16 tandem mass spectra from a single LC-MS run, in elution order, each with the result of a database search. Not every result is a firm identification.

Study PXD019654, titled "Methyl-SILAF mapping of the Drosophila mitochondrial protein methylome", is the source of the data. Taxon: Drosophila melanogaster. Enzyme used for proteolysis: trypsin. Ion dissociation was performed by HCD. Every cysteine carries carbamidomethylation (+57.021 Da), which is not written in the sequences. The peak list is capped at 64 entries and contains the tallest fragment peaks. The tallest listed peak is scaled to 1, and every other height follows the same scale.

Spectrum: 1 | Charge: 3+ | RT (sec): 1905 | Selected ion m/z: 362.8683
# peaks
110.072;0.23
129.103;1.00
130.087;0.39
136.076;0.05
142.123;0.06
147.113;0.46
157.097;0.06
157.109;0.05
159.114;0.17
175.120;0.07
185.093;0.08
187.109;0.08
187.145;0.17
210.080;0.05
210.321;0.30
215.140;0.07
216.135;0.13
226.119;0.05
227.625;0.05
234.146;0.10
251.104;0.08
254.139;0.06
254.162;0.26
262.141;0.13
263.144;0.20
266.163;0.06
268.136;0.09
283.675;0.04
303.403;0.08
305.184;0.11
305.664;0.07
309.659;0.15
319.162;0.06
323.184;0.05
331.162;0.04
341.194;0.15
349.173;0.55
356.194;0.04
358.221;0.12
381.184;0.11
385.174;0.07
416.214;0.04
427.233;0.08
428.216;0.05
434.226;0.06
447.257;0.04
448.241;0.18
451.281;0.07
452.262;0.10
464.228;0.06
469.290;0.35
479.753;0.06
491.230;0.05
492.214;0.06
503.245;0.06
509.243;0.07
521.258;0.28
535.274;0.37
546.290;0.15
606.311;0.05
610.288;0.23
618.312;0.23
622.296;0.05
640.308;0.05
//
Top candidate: RPSKPSEASK (confidence 75%)
Fragment annotation:
129.10 y1-18
130.09 y1-17
147.11 y1
216.14 y2-18
234.15 y2
254.16 b2
283.68 b5(2+)
305.18 y3
309.66 y6(2+)
323.18 b3-18
341.19 b3
385.17 int(PSEA)
416.21 y4-18
427.23 b8(2+)
434.23 y4
451.28 b4-18
452.26 b4-17
469.29 b4
503.25 y5-18
521.26 y5
618.31 y6

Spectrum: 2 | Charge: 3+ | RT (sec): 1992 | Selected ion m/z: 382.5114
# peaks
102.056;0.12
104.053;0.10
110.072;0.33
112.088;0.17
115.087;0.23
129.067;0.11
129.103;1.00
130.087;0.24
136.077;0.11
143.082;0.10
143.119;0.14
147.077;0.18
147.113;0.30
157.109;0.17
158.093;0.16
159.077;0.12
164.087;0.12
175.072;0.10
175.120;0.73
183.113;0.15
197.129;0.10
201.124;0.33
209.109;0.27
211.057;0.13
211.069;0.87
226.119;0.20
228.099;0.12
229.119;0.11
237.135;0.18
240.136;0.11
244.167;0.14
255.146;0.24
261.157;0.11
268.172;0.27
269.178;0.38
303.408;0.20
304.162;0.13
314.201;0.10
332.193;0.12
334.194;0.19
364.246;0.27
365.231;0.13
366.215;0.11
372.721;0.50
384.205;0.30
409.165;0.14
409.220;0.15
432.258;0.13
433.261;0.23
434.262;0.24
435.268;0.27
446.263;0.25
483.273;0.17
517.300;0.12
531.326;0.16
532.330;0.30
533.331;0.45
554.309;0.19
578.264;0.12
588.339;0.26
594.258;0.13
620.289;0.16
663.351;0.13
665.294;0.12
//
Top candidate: KCHAADMANK (confidence 55%)
Fragment annotation:
104.05 imm. M
110.07 imm. H
129.10 y1-18
130.09 y1-17
147.11 y1
261.16 y2
332.19 y3
409.17 b3-17
578.26 y5
665.29 b6-18

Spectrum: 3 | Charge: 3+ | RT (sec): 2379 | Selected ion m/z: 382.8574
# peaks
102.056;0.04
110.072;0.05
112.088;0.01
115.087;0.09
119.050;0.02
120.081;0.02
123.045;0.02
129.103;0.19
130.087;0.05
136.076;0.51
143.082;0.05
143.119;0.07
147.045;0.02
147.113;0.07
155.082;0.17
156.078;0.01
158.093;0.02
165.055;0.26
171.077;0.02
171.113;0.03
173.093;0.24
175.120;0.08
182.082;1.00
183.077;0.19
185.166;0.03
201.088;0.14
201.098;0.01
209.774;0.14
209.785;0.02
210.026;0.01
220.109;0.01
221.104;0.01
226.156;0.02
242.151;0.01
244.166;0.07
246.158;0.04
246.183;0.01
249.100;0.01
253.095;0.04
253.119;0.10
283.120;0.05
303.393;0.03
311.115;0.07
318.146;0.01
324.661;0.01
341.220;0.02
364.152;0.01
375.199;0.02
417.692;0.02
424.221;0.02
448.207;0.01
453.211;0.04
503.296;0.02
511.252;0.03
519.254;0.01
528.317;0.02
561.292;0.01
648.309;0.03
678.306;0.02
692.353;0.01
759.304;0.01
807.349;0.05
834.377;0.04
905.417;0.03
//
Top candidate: AAVAGEHSGGYK (confidence 95%)
Fragment annotation:
102.06 imm. E
110.07 imm. H
115.09 a2
129.10 y1-18
130.09 y1-17
136.08 imm. Y
143.08 b2
147.11 y1
242.15 b3
324.66 y6(2+)
417.69 y8(2+)
424.22 y4
453.21 y9(2+)
511.25 y5
648.31 y6
834.38 y8
905.42 y9

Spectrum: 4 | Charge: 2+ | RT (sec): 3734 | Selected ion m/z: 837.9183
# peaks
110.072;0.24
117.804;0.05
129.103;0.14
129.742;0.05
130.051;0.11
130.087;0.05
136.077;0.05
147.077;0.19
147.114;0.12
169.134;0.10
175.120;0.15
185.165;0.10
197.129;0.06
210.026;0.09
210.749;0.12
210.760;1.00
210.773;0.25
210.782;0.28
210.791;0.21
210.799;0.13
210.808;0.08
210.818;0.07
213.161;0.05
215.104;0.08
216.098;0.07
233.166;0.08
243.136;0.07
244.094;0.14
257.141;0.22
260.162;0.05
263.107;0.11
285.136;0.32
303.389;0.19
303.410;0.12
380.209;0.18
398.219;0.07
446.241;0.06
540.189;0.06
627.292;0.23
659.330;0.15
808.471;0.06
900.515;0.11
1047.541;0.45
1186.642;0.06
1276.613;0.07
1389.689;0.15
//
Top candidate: HFINDPYKPYHSR as its M+1 isotope (confidence 90%)
Fragment annotation:
110.07 imm. H
136.08 imm. Y
175.12 y1
257.14 a2
285.14 b2
380.21 b3-18
398.22 b3
627.29 b5
659.33 y5
1047.54 y8
1276.61 y10
1389.69 y11

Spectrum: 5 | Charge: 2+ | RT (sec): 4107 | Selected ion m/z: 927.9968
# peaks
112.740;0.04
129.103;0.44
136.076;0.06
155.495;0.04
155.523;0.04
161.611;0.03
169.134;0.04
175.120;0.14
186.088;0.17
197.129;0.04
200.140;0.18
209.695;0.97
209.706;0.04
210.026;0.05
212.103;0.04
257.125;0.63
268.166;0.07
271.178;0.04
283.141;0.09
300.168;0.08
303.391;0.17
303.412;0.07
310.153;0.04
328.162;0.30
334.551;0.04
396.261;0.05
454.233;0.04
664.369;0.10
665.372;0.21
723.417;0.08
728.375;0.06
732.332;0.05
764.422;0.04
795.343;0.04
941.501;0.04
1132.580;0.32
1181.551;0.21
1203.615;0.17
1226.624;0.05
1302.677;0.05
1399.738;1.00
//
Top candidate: ANAAKPVAPYNQAVVADR (confidence 90%)
Fragment annotation:
136.08 imm. Y
169.13 int(PV-28)
175.12 y1
186.09 b2
197.13 int(PV)
200.14 int(AK)
257.13 b3
268.17 int(PVA)
271.18 int(AAK)
300.17 a4
310.15 b4-18
328.16 b4
396.26 int(AKPV)
723.42 b8
764.42 y14(2+)
1132.58 y10
1203.62 y11
1302.68 y12
1399.74 y13

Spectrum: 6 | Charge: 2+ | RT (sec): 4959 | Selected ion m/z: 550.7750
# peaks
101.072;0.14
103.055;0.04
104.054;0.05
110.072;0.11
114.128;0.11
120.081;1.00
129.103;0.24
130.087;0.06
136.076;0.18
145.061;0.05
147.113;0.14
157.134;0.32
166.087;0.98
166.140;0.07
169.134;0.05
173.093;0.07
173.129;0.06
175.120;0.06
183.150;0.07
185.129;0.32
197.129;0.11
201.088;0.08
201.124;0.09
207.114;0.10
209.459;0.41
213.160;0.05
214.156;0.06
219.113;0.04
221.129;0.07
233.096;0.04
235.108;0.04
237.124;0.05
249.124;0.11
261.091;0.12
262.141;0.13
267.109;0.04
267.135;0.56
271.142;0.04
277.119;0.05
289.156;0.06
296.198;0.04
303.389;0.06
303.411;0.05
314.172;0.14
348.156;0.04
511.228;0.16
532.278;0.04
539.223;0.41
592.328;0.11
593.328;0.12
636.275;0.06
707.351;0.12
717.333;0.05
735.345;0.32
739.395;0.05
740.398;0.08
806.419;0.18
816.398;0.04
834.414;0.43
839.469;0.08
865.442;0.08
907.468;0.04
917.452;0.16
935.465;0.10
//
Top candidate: GSQEHPVVTF (confidence 99%)
Fragment annotation:
101.07 imm. Q
110.07 imm. H
120.08 imm. F
145.06 b2
166.09 y1
169.13 int(PV-28)
173.13 int(VT-28)
197.13 int(PV)
201.12 int(VT)
249.12 y2-18
267.11 int(EH)
267.14 y2
296.20 int(PVV)
511.23 a5
539.22 b5
636.28 b6
707.35 a7
717.33 b7-18
735.35 b7
806.42 a8
816.40 b8-18
834.41 b8
907.47 a9
917.45 b9-18
935.47 b9

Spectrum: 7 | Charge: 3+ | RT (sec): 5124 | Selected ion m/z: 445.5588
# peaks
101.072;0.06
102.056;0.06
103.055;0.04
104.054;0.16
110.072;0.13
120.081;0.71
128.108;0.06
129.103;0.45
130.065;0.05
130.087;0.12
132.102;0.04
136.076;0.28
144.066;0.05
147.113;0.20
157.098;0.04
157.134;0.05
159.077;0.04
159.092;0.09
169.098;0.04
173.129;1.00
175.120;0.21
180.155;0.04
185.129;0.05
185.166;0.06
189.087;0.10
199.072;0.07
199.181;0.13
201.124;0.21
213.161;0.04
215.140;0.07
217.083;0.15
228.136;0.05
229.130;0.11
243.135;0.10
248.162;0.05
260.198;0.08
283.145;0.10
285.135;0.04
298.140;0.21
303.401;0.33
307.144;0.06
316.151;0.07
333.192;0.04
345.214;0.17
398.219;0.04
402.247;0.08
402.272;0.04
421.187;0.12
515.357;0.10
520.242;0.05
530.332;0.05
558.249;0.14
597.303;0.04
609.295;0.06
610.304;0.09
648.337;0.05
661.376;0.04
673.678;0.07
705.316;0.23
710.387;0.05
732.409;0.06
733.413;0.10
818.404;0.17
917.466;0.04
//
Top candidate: SIDTVIFHNCK as its M+1 isotope (confidence 99%)
Fragment annotation:
110.07 imm. H
120.08 imm. F
129.10 y1-18
130.09 y1-17
147.11 y1
173.13 a2
185.17 int(VI-28)
189.09 int(DT-28)
199.07 int(DT-18)
201.12 b2
213.16 int(VI)
217.08 int(DT)
285.14 int(FH)
298.14 b3-18
307.14 y2
316.15 b3
398.22 int(IFH)
421.19 y3
558.25 y4
705.32 y5
818.40 y6
917.47 y7

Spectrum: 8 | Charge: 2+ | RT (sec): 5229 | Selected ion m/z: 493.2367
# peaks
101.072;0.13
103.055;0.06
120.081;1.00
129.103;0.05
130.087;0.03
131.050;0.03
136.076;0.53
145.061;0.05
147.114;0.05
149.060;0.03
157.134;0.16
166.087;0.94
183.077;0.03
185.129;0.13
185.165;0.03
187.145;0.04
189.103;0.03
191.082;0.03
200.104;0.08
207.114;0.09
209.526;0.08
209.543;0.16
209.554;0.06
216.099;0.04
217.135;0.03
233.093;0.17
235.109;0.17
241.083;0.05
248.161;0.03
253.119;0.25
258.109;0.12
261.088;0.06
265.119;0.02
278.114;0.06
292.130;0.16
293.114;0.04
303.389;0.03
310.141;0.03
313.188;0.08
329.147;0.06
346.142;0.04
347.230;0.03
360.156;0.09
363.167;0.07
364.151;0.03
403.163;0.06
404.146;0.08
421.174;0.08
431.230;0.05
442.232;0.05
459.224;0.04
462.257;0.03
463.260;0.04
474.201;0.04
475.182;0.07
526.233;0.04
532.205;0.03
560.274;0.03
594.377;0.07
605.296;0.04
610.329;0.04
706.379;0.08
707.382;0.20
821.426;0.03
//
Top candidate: LAQEYAGSF (confidence 99%)
Fragment annotation:
101.07 imm. Q
120.08 imm. F
136.08 imm. Y
145.06 int(GS)
157.13 a2
166.09 y1
185.13 b2
200.10 int(AQ)
216.10 int(AGS)
235.11 y2-18
253.12 y2
258.11 int(QE)
265.12 int(EY-28)
292.13 y3-18
293.11 int(EY)
310.14 y3
313.19 b3
329.15 int(AQE)
346.14 int(EYA-18)
363.17 y4-18
364.15 int(EYA)
403.16 int(QEY-18)
421.17 int(QEY)
442.23 b4
526.23 y5-18
605.30 b5

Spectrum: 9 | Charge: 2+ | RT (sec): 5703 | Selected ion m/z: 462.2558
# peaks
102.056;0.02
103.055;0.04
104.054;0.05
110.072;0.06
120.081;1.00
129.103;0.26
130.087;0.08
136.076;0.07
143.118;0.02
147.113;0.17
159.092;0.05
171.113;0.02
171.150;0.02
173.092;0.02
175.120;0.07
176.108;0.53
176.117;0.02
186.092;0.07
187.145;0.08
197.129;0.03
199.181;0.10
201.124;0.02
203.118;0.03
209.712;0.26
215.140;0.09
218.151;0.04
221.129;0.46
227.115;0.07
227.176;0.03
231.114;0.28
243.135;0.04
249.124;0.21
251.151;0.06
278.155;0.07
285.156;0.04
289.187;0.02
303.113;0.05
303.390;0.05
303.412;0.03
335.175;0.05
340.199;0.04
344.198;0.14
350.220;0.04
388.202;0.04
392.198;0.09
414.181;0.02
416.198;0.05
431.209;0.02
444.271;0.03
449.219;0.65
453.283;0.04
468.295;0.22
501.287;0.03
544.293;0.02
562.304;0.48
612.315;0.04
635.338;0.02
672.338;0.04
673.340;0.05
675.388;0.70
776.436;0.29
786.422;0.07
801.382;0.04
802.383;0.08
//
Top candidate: FTLIGGGMK (confidence 99%)
Fragment annotation:
104.05 imm. M
120.08 imm. F
129.10 y1-18
130.09 y1-17
143.12 int(IG-28)
147.11 y1
171.11 int(IG)
187.15 int(TL-28)
197.13 int(TL-18)
199.18 int(LI-28)
215.14 int(TL)
221.13 a2
227.18 int(LI)
231.11 b2-18
249.12 b2
278.16 y2
285.16 int(IGGG)
303.11 int(GGGM)
335.18 y3
344.20 b3-18
392.20 y4
449.22 y5
562.30 y6
675.39 y7
776.44 y8

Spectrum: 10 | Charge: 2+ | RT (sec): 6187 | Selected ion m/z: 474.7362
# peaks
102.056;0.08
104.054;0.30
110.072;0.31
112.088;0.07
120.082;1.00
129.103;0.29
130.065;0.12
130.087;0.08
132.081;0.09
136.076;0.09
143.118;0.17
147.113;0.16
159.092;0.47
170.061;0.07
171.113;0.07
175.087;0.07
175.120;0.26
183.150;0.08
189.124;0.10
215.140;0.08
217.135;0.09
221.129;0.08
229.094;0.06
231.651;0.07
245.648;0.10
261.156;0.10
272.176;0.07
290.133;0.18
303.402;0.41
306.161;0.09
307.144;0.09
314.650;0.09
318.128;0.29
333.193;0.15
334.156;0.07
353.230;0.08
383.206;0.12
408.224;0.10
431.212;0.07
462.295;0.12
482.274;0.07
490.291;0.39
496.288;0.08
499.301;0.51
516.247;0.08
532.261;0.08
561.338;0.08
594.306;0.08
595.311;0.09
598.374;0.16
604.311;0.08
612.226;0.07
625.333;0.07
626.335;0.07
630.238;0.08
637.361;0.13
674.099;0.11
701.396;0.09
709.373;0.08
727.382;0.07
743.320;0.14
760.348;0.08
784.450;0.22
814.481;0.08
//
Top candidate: MWITNGGVA (confidence 40%)
Fragment annotation:
104.05 imm. M
159.09 imm. W
171.11 y2-18
189.12 y2
290.13 a2
318.13 b2
431.21 b3
532.26 b4
743.32 b7-17
760.35 b7

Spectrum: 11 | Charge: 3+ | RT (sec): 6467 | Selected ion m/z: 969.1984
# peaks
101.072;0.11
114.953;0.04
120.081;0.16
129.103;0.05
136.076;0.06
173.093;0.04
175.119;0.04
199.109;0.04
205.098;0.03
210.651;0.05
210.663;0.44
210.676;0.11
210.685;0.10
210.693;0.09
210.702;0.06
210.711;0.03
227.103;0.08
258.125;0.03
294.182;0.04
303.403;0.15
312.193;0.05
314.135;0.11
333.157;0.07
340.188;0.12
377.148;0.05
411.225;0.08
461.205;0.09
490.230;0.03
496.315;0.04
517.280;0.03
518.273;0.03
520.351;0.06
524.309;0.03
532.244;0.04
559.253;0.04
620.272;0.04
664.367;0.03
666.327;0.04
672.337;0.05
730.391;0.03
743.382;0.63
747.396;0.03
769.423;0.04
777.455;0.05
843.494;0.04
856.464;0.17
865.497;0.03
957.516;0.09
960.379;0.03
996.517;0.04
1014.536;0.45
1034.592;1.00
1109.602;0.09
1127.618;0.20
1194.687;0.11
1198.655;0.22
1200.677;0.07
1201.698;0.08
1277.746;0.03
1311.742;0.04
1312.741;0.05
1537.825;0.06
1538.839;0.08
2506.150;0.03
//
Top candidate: KPANEPIAN[Deamidated]QISSQINKLIPGAGMQRK as its M+1 isotope (confidence 20%); KPAN[Deamidated]EPIANQISSQINKLIPGAGMQRK as its M+1 isotope (confidence 10%); KPANEPIANQ[Deamidated]ISSQINKLIPGAGMQRK as its M+1 isotope (confidence 10%)
Fragment annotation (best match):
101.07 imm. Q
411.23 b8(2+)
747.40 y7
777.46 y14(2+)
957.52 y9
1312.74 y12

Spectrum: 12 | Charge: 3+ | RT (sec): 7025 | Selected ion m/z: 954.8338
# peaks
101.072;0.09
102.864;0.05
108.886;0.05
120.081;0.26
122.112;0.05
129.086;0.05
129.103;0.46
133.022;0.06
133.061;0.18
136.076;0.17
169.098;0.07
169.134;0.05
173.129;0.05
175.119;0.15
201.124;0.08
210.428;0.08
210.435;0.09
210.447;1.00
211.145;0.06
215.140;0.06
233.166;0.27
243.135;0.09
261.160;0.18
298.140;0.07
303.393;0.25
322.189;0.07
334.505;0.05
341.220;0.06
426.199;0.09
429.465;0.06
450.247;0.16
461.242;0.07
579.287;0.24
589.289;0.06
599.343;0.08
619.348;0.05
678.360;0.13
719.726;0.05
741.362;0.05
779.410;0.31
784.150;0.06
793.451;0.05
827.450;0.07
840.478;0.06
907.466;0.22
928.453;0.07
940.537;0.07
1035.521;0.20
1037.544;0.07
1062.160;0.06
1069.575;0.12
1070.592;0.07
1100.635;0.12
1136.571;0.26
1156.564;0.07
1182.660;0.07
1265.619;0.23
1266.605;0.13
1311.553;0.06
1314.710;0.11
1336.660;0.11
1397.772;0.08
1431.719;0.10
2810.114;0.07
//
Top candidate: FLEATKPLLSPAEQAETQQTVEQFR as its M+1 isotope (confidence 99%)
Fragment annotation:
101.07 imm. Q
120.08 imm. F
175.12 y1
233.17 a2
261.16 b2
298.14 int(PAE)
322.19 y2
426.20 int(PAEQ)
450.25 y3
461.24 b4
579.29 y4
599.34 b11(2+)
678.36 y5
779.41 y6
907.47 y7
1035.52 y8
1100.64 b10
1136.57 y9
1265.62 y10
1336.66 y11
1397.77 b13

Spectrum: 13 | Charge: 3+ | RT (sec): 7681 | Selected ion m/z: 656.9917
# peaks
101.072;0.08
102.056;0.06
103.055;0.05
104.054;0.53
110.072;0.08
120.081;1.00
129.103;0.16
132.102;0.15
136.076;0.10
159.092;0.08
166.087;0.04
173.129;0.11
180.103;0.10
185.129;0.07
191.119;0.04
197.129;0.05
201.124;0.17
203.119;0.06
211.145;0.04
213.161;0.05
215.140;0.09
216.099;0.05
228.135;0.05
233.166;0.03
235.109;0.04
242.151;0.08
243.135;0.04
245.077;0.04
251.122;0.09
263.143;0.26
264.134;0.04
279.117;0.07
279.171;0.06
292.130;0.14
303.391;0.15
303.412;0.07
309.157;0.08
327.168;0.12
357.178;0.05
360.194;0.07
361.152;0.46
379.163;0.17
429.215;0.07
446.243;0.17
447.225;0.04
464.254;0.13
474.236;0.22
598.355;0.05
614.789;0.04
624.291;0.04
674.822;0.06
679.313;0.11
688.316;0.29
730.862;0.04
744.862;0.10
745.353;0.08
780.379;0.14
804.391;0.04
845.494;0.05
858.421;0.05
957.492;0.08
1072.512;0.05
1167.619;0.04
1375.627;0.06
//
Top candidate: LQDGGHHIVDSSELAFML (confidence 99%)
Fragment annotation:
101.07 imm. Q
102.06 imm. E
104.05 imm. M
110.07 imm. H
120.08 imm. F
132.10 y1
185.13 int(LA)
213.16 int(IV)
215.14 int(EL-28)
242.15 b2
243.14 int(EL)
251.12 int(FM-28)
263.14 y2
279.12 int(FM)
357.18 b3
614.79 b12-18(2+)
679.31 b13-18(2+)
688.32 b13(2+)
744.86 b14(2+)
780.38 b15(2+)
858.42 b8
957.49 b9
1072.51 b10
1375.63 b13

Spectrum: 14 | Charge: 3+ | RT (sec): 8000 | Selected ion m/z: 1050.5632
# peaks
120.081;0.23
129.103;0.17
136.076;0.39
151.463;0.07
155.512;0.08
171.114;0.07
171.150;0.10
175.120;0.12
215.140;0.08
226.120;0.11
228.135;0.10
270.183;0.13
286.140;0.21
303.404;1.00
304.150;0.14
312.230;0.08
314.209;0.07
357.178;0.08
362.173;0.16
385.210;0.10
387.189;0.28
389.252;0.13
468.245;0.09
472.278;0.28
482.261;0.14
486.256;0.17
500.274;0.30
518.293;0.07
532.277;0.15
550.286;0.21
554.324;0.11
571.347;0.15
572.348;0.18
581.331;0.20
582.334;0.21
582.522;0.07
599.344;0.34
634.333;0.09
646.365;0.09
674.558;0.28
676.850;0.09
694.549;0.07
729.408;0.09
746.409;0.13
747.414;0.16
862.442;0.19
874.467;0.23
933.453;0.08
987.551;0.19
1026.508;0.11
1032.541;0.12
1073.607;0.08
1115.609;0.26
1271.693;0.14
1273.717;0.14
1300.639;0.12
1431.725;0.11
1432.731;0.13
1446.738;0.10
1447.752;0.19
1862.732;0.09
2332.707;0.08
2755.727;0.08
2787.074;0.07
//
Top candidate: KLLNELAQYTVNTTQCGVQLQDLELTR as its M+1 isotope (confidence 85%); KLLNELAQYTVN[Deamidated]TTQCGVQLQDLELTR (confidence 5%)
Fragment annotation (best match):
136.08 imm. Y
175.12 y1
357.18 int(LNE)
389.25 y3
518.29 y4
581.33 b5-17
582.33 b5-17+i
746.41 y6
747.41 y6+i
874.47 y7
987.55 y8
1073.61 b9
1115.61 y9
1271.69 y11
1273.72 b11
1431.73 y12
1432.73 y12+i

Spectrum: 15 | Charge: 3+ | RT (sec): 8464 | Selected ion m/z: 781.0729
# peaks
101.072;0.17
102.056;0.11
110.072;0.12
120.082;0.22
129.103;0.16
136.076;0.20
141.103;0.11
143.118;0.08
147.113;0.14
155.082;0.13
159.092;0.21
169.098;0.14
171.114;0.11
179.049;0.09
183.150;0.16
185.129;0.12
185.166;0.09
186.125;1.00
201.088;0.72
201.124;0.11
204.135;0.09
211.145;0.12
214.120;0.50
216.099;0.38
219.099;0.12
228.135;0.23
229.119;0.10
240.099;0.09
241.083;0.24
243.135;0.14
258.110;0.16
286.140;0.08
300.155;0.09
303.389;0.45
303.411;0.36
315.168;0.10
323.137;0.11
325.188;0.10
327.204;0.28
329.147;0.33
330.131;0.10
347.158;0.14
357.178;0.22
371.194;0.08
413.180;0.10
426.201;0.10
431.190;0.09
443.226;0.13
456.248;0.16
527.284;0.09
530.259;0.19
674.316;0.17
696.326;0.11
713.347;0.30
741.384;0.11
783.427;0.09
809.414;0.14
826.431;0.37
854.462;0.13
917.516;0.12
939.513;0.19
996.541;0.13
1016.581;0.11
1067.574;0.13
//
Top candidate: NVLEADALLGAIDGISQSQVQEA (confidence 99%)
Fragment annotation:
101.07 imm. Q
102.06 imm. E
143.12 int(LG-28)
171.11 int(LG)
185.13 int(AL)
186.13 a2
201.09 y2-18
201.12 int(IS)
214.12 b2
216.10 int(SQ)
219.10 y2
228.14 int(QV)
229.12 int(ID)
240.10 int(QE-18)
243.14 int(LE)
258.11 int(QE)
286.14 int(IDG)
300.16 int(DAL)
315.17 int(SQV)
327.20 b3
329.15 y3-18
330.13 y3-17
347.16 y3
357.18 int(VQE)
371.19 int(ADAL)
431.19 int(SQSQ)
443.23 int(QSQV)
456.25 b4
527.28 b5
696.33 b7-17
713.35 b7
809.41 b8-17
826.43 b8
939.51 b9
996.54 b10
1067.57 b11

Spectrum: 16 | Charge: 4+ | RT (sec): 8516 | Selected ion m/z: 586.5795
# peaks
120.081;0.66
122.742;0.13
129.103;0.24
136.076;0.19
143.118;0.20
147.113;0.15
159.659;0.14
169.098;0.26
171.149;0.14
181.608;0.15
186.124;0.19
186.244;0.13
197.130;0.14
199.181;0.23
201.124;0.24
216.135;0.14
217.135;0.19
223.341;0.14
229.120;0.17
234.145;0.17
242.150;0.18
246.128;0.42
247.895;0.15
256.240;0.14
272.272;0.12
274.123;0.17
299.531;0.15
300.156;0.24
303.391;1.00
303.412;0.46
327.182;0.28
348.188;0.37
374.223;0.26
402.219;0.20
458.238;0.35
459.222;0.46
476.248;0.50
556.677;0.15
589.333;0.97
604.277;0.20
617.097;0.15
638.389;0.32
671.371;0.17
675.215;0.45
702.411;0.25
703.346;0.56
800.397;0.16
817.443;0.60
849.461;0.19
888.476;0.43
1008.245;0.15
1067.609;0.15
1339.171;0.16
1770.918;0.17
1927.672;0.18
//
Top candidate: CLSKDVPKAVEILADIIQNSK as its M+2 isotope (confidence 99%)
Fragment annotation:
129.10 y1-18
147.11 y1
216.14 y2-18
234.15 y2
246.13 a2
274.12 b2
300.16 int(AVE)
348.19 y3
458.24 y4-18
459.22 y4-17
476.25 y4
589.33 y5
604.28 b5
638.39 int(PKAVEI)
702.41 y6
703.35 b6
800.40 b7
817.44 y7
888.48 y8